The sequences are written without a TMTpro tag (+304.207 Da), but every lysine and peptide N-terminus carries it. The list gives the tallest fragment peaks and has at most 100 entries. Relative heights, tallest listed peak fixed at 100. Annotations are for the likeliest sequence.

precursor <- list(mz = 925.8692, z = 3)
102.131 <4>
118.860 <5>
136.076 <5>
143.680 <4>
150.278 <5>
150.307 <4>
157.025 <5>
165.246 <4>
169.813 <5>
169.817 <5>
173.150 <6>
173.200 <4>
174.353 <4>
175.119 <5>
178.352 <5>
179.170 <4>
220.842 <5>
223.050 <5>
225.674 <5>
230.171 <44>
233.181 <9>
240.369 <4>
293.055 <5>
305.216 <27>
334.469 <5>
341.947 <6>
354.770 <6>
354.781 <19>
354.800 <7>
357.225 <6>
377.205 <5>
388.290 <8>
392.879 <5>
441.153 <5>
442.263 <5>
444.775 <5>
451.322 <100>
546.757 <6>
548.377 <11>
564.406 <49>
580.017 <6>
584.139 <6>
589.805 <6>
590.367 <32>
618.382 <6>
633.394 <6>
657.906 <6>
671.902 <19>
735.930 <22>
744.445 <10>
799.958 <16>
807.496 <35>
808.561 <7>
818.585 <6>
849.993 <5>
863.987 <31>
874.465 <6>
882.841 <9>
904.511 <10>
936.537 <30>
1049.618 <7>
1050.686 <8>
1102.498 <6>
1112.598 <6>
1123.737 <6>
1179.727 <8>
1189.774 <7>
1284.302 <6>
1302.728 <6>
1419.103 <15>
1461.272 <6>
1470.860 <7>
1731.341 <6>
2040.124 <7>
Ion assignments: 451.322 = y(1) +K | 564.406 = y(2) +L | 807.496 = y(4) +NE | 936.537 = y(5) +E | 1049.618 = y(6) +L | 808.561 = b(2) +KA | 1050.686 = b(4) +LE | 1179.727 = b(5) +E | 590.367 = b(5)^2+ | 671.902 = b(6)^2+ +Y | 1470.860 = b(7) +Q | 735.930 = b(7)^2+ | 799.958 = b(8)^2+ +Q | 863.987 = b(9)^2+ +Q | 136.076 = imm(Y) | 305.216 = tag ion
Peptide call: KALEEYQQQLENELK
Reliability: 99%
Molecular formula: C105[13C]21H206N24[15N]6O38 | Calculated mass: 2774.5636 Da | Backbone bonds with an ion: 11 of 14 | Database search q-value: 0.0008 | Taxon: Mus musculus | Precursor neutral mass: 2774.586 Da

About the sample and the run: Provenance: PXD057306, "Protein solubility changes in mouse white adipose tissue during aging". The sample is from Mus musculus. The sample: run type: fraction series; material: white adipose tissue; fraction: basic pH reverse phase fraction 34. Cleavage enzyme: trypsin. Precursors were fragmented using HCD; instrument: Q Exactive HF.